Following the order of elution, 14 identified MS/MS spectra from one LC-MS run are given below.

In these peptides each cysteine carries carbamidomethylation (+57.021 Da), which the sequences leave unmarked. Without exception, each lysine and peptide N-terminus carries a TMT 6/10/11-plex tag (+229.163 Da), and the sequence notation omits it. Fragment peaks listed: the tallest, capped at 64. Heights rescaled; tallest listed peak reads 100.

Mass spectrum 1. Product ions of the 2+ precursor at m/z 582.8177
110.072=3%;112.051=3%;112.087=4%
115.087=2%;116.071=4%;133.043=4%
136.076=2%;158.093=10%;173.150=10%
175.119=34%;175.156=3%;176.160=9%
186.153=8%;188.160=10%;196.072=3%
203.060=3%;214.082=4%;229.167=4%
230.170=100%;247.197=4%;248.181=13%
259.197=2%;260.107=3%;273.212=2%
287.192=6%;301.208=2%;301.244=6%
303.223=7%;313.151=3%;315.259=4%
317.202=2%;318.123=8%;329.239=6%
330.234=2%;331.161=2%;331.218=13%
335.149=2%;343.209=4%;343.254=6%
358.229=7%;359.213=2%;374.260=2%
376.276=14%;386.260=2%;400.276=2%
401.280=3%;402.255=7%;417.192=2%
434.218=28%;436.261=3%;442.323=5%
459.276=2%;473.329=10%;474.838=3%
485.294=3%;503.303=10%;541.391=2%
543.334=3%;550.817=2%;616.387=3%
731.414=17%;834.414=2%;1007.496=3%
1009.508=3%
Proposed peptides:
- TATIDVCR: secure
Modified residues: only the fixed ones | Molecular formula: C45[13C]4H86N13[15N]O16S | Explained intensity: 56% | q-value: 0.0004
Peak assignments: imm R-NH3 112.09; imm C(cam) 133.04; y1-NH3 158.09; y1 175.12; cleaved tag 230.17; a1 303.22; y2-NH3 318.12; b1 331.22; y2 335.15; a2 374.26; b2 402.26; y3-NH3 417.19; y3 434.22; b3-H2O 485.29; b3 503.30; b4 616.39; b5 731.41; y7 834.41

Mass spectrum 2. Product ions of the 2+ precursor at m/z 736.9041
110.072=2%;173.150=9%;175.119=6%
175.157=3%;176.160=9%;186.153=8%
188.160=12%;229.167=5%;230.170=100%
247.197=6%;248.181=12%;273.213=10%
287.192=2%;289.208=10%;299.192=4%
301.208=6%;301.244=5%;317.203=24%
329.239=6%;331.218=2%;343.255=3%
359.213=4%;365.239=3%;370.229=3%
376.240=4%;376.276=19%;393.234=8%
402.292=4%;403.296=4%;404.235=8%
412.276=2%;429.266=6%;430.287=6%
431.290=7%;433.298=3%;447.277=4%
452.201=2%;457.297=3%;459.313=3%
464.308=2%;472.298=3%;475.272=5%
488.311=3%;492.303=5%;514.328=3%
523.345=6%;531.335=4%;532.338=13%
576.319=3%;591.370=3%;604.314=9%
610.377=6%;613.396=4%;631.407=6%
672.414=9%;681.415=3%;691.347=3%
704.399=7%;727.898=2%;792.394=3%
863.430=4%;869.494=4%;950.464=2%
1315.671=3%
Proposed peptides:
- SSAESTASFK: secure
Modified residues: only the fixed ones | Molecular formula: C58[13C]8H107N13[15N]2O22 | Explained intensity: 49% | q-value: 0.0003
Peak assignments: cleaved tag 230.17; a1 289.21; b1 317.20; a2 376.24; y1 376.28; b2 404.24; a3 447.28; b3 475.27; y2 523.35; a4 576.32; b4 604.31; y3 610.38; y4 681.42; b5 691.35; precursor-H2O(2+) 727.90; b6 792.39; b7 863.43; y6 869.49; b8 950.46

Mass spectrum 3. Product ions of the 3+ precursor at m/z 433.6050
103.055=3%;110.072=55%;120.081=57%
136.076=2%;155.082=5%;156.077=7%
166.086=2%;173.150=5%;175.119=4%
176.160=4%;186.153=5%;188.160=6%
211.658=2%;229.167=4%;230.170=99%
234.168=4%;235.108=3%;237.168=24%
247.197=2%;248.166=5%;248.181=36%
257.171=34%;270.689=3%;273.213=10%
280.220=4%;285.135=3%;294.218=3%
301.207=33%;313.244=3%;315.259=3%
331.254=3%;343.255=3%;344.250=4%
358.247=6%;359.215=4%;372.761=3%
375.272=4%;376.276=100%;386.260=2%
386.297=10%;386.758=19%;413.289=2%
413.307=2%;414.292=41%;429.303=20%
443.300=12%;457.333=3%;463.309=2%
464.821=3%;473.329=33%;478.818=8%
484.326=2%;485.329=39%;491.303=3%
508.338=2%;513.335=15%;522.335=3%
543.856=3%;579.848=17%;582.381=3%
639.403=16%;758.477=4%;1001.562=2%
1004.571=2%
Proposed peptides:
- AIAPGFHK: secure
Modified residues: only the fixed ones | Molecular formula: C56[13C]8H101N13[15N]2O13 | Explained intensity: 64% | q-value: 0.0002
Peak assignments: imm H 110.07; imm F 120.08; internal-PG 155.08; cleaved tag 230.17; y2(2+) 257.17; a1 273.21; internal-FH 285.14; b1 301.21; y4(2+) 359.22; y1 376.28; a2 386.30; b2 414.29; a3 457.33; b3 485.33; y2 513.34; b4 582.38; b5 639.40

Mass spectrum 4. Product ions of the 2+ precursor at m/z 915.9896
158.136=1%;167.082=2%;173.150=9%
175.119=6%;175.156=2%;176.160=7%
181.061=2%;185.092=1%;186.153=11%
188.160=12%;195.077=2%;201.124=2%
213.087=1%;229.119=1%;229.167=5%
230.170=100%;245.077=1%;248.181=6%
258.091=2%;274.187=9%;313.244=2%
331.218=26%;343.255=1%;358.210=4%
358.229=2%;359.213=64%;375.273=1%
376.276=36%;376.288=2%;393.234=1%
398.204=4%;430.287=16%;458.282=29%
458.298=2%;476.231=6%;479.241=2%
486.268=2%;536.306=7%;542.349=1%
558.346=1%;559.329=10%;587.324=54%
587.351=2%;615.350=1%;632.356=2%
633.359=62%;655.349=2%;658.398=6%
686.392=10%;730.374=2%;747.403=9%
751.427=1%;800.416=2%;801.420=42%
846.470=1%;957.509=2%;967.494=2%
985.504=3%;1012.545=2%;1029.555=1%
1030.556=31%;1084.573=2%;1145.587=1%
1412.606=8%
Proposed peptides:
- EVEVDPSVNPCK: secure
Modified residues: only the fixed ones | Molecular formula: C73[13C]8H133N17[15N]2O26S | Explained intensity: 82% | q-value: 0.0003
Peak assignments: internal-PS-H2O 167.08; internal-PS 185.09; internal-VE-CO 201.12; internal-DP 213.09; internal-VE 229.12; cleaved tag 230.17; internal-PC 258.09; a1 331.22; b1 359.21; y1 376.28; internal-PSVN 398.20; a2 430.29; b2 458.28; y2 536.31; a3 559.33; b3 587.32; y3-H2O 615.35; y3 633.36; a4 658.40; b4 686.39; y4-NH3 730.37; y4 747.40; b5 801.42; y5 846.47; a7 957.51; b7-H2O 967.49; b7 985.50; y7-H2O 1012.55; y7 1030.56; b8 1084.57; y8 1145.59

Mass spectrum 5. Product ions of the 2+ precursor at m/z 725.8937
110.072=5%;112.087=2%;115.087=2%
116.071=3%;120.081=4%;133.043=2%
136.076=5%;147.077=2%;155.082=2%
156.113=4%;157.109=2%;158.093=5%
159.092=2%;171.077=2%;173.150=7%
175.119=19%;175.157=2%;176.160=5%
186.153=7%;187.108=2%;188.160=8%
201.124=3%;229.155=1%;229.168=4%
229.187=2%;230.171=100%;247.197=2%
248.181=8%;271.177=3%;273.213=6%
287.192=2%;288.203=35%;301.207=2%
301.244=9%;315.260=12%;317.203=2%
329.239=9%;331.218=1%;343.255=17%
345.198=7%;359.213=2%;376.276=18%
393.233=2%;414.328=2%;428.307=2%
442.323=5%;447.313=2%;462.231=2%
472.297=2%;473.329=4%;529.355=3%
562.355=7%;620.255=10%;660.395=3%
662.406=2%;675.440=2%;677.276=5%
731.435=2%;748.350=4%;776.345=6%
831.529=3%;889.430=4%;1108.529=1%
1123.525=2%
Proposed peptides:
- IVSMATSEDIR: secure
Modified residues: only the fixed ones | Molecular formula: C58[13C]4H108N15[15N]O21S | Explained intensity: 51% | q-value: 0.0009
Peak assignments: imm R-NH3 112.09; y1-H2O 157.11; y1-NH3 158.09; y1 175.12; cleaved tag 230.17; y2-NH3 271.18; y2 288.20; a1 315.26; b1 343.26; a2 414.33; b2 442.32; b3 529.36; b4 660.40; b5 731.44; y10 1108.53

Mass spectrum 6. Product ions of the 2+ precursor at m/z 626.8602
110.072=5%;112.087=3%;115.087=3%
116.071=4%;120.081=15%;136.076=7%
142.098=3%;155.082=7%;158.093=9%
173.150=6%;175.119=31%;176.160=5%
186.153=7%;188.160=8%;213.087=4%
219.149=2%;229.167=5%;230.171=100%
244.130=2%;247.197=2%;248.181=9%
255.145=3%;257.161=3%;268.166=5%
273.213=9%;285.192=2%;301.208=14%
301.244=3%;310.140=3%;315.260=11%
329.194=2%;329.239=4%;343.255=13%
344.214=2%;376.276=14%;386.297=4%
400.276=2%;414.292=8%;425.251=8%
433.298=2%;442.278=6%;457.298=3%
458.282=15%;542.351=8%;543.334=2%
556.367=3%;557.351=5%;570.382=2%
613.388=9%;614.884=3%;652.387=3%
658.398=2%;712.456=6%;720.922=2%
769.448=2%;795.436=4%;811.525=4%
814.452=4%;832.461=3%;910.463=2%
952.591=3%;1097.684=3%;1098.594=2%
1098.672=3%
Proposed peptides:
- LDVTSSFVR: secure
Modified residues: only the fixed ones | Molecular formula: C53[13C]4H94N13[15N]O17 | Explained intensity: 50% | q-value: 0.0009
Peak assignments: imm R-NH3 112.09; imm F 120.08; y1-NH3 158.09; y1 175.12; cleaved tag 230.17; y2-NH3 257.16; a1 315.26; b1 343.26; b2 458.28; b3 557.35; b4 658.40; y7 795.44; b6-H2O 814.45; b6 832.46; y8 910.46

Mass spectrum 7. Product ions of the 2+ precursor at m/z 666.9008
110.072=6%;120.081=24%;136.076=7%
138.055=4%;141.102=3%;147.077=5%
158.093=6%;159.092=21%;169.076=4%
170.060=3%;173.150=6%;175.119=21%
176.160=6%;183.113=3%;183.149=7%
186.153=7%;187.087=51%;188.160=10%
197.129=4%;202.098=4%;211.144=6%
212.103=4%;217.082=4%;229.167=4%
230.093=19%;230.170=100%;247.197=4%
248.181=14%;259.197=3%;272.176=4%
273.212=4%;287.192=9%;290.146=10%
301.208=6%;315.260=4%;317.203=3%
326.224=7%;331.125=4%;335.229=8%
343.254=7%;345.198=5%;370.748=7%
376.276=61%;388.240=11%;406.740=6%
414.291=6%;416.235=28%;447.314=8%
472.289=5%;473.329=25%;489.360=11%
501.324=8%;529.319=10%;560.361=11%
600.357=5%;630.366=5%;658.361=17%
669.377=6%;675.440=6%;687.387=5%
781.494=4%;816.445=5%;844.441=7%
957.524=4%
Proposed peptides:
- GEIEWLK: secure
Modified residues: only the fixed ones | Molecular formula: C57[13C]8H103N11[15N]2O16 | Explained intensity: 44% | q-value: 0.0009
Peak assignments: imm W 159.09; cleaved tag 230.17; a1 259.20; b1 287.19; y1 376.28; a2 388.24; b2 416.24; y2 489.36; a3 501.32; b3 529.32; a4 630.37; b4 658.36; y3 675.44; a5 816.45; b5 844.44; b6 957.52

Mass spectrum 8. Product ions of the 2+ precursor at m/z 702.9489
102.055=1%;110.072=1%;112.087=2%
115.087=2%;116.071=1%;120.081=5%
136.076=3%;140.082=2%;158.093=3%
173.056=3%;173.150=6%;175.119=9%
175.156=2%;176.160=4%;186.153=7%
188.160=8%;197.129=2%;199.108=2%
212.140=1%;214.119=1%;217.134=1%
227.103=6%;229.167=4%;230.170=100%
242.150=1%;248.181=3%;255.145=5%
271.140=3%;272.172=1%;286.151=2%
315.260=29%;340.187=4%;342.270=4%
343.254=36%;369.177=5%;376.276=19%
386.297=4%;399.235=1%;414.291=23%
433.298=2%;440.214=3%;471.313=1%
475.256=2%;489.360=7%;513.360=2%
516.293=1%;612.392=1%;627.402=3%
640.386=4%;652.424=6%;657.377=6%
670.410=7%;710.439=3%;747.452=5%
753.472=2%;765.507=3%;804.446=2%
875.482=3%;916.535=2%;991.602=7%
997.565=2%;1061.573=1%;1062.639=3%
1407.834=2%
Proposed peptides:
- IAPELYLK: secure
Modified residues: only the fixed ones | Molecular formula: C62[13C]8H115N11[15N]2O16 | Explained intensity: 64% | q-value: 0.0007
Peak assignments: imm E 102.06; imm Y 136.08; cleaved tag 230.17; a1 315.26; internal-PEL 340.19; b1 343.25; y1 376.28; a2 386.30; b2 414.29; y2 489.36; a4 612.39; b4 640.39; y3 652.42; b5 753.47; y4 765.51; b6 916.54; y6 991.60; y7 1062.64

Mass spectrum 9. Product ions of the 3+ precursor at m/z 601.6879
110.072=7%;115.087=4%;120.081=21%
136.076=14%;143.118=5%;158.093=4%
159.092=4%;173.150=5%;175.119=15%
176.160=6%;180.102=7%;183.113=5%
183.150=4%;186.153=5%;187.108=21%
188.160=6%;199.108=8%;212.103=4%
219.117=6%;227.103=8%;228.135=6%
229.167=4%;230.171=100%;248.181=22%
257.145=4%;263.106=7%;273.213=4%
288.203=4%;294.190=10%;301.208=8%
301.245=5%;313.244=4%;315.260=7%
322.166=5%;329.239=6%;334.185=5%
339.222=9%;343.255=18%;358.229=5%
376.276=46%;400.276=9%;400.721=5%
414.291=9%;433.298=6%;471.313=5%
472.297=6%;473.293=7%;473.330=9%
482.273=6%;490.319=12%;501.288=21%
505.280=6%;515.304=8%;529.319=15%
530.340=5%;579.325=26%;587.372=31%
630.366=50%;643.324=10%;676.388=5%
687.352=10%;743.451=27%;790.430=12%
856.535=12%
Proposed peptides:
- LATDLLM(ox)VNPNK: secure
Modified residues: oxidation on M7 | Molecular formula: C74[13C]8H141N17[15N]2O23S | Explained intensity: 44% | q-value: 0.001
Peak assignments: cleaved tag 230.17; y3(2+) 294.19; a1 315.26; b1 343.26; y1 376.28; b2 414.29; y2-NH3 473.29; y2 490.32; y3 587.37; b4 630.37; b5 743.45; b6 856.54

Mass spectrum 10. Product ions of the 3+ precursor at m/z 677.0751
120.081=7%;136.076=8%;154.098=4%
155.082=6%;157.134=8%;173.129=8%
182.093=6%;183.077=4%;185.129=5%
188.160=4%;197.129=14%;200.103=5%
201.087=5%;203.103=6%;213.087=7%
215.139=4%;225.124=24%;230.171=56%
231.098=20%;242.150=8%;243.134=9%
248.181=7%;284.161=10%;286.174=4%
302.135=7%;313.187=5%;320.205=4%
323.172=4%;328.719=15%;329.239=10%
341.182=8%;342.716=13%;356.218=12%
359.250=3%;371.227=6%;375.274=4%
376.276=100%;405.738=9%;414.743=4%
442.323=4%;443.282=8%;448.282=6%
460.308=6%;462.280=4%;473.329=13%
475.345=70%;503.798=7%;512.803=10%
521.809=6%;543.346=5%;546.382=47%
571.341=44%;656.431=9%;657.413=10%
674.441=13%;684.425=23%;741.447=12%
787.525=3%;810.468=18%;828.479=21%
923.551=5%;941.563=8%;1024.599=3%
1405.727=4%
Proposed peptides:
- VNQIGSITEAIQAVK: secure
Modified residues: only the fixed ones | Molecular formula: C84[13C]8H159N21[15N]2O27 | Explained intensity: 71% | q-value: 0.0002
Peak assignments: internal-AI-CO 157.13; internal-EA-H2O 183.08; internal-AI 185.13; internal-IT-H2O 197.13; internal-QA 200.10; internal-EA 201.09; internal-TE-CO 203.10; internal-TE-H2O 213.09; internal-IT 215.14; cleaved tag 230.17; internal-TE 231.10; internal-QI 242.15; internal-TEA 302.14; internal-AIQ 313.19; b1 329.24; y1-NH3 359.25; internal-IGSI 371.23; y1 376.28; b2 443.28; y2 475.35; a3 543.35; y3 546.38; b3 571.34; y4-H2O 656.43; y4-NH3 657.41; y4 674.44; b4 684.43; b5 741.45; y5 787.53; b6-H2O 810.47; b6 828.48; b7-H2O 923.55; b7 941.56; b8-H2O 1024.60

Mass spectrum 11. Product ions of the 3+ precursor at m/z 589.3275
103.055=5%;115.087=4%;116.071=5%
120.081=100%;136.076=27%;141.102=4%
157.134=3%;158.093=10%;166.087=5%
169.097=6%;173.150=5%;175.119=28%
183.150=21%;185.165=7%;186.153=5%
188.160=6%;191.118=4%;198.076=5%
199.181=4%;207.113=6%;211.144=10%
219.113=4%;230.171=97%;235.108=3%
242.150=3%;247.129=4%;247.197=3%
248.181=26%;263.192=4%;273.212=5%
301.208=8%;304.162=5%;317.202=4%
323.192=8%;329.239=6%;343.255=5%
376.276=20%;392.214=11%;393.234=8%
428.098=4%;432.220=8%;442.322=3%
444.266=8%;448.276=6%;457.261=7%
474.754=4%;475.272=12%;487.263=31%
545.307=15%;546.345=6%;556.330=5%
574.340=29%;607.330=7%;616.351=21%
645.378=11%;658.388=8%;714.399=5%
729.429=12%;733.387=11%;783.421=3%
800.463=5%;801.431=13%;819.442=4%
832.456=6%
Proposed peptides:
- ASSVASSFAALLQER: secure
Modified residues: only the fixed ones | Molecular formula: C74[13C]4H129N20[15N]O25 | Explained intensity: 57% | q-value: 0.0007
Peak assignments: imm F 120.08; y1-NH3 158.09; y1 175.12; internal-FA-CO 191.12; internal-SF-CO 207.11; internal-FA 219.11; cleaved tag 230.17; internal-SF 235.11; internal-LQ 242.15; a1 273.21; b1 301.21; y2 304.16; y3 432.22; b3-H2O 457.26; b3 475.27; y4 545.31; a4 546.35; b4-H2O 556.33; b4 574.34; b5 645.38; y5 658.39; b6-H2O 714.40; y6 729.43; y14(2+) 733.39; y7 800.46; b7-H2O 801.43; b7 819.44

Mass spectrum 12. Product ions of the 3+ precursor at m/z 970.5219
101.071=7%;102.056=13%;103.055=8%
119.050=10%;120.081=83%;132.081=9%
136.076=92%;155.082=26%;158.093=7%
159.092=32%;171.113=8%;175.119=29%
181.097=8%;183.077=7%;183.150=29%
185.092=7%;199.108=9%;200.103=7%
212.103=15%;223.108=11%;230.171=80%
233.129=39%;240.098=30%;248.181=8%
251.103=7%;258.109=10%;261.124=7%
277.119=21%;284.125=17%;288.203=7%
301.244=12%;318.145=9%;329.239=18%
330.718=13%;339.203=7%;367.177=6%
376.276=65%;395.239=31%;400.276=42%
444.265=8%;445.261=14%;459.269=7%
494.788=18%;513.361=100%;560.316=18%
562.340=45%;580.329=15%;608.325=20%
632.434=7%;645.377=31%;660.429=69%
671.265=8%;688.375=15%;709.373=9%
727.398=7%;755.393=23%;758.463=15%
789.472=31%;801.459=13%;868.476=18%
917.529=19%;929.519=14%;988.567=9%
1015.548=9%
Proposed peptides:
- VALFEQASSYAPYGGPIQIQSNALR: secure
Modified residues: only the fixed ones | Molecular formula: C129[13C]4H206N33[15N]O39 | Explained intensity: 63% | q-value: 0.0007
Peak assignments: imm Q 101.07; imm E 102.06; imm F 120.08; imm Y 136.08; internal-GP 155.08; y1-NH3 158.09; y1 175.12; internal-QA 200.10; internal-GGP 212.10; internal-SY-CO 223.11; cleaved tag 230.17; internal-PY-CO 233.13; internal-EQ-H2O 240.10; internal-SY 251.10; internal-EQ 258.11; internal-PY 261.12; internal-FE 277.12; y2 288.20; a1 301.24; internal-PYG 318.15; b1 329.24; internal-PIQ 339.20; b2 400.28; b3 513.36; y5 560.32; a4 632.43; b4 660.43; y6 688.38; b5 789.47; y7 801.46; b6 917.53; y8 929.52; b7 988.57

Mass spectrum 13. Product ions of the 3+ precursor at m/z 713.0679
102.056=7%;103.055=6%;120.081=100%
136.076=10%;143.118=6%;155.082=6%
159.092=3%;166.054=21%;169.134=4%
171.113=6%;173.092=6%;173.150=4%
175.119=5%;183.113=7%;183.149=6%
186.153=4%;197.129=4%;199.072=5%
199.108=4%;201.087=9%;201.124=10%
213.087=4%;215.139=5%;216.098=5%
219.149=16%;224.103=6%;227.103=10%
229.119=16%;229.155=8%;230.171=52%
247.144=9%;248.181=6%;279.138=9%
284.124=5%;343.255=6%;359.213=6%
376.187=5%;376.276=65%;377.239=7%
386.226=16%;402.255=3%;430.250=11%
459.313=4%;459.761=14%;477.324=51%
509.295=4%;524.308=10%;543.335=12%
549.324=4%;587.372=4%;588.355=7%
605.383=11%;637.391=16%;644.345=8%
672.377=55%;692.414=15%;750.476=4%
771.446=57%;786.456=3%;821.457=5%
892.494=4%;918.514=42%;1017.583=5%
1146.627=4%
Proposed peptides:
- EALEVFVEVAESQTK: secure
Modified residues: only the fixed ones | Molecular formula: C90[13C]8H159N19[15N]2O31 | Explained intensity: 72% | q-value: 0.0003
Peak assignments: imm E 102.06; imm F 120.08; internal-VA-CO 143.12; internal-VA 171.11; internal-AE-CO 173.09; internal-AE 201.09; internal-EV-CO 201.12; internal-SQ 216.10; internal-VF-CO 219.15; internal-EV 229.12; cleaved tag 230.17; internal-VF 247.14; b1 359.21; internal-EVF 376.19; y1 376.28; a2 402.26; b2 430.25; y2-H2O 459.31; y2 477.32; b3 543.34; y3-H2O 587.37; y3-NH3 588.36; y3 605.38; b4 672.38; y4 692.41; b5 771.45; y5 821.46; y6 892.49; b6 918.51; b7 1017.58; b8 1146.63

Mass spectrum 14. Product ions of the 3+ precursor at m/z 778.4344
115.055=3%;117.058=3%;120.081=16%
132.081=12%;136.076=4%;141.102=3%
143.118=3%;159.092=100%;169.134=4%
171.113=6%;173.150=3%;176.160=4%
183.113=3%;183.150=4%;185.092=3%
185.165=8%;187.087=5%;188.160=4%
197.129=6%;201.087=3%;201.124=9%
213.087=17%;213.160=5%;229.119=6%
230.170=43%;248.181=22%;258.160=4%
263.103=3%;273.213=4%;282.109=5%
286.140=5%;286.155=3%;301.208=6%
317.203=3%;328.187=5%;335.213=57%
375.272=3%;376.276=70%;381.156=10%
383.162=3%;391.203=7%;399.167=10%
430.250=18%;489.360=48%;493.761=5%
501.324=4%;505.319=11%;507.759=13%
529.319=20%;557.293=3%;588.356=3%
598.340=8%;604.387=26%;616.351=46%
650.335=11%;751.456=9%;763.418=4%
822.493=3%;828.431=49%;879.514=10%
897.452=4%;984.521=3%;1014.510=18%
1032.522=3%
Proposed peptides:
- AEVSPDWVLDIGAFDLK: secure
Modified residues: only the fixed ones | Molecular formula: C103[13C]8H171N21[15N]2O31 | Explained intensity: 72% | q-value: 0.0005
Peak assignments: imm F 120.08; internal-IG-CO 143.12; imm W 159.09; internal-IG 171.11; internal-SP 185.09; internal-VL-CO 185.17; internal-EV-CO 201.12; internal-PD 213.09; internal-VL 213.16; internal-EV 229.12; cleaved tag 230.17; internal-WV-CO 258.16; internal-FD 263.10; a1 273.21; internal-DIG 286.14; internal-WV 286.16; b1 301.21; internal-VLD 328.19; y1 376.28; internal-PDW 399.17; b2 430.25; y2 489.36; a3 501.32; b3 529.32; a4 588.36; b4-H2O 598.34; y3 604.39; b4 616.35; y4 751.46; y5 822.49; b6 828.43; y6 879.51; b7 1014.51

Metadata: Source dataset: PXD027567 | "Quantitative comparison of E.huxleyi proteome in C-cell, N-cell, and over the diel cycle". The sample is from Emiliania huxleyi. Proteolysis was carried out with trypsin. Instrument and fragmentation method: Q Exactive HF, HCD.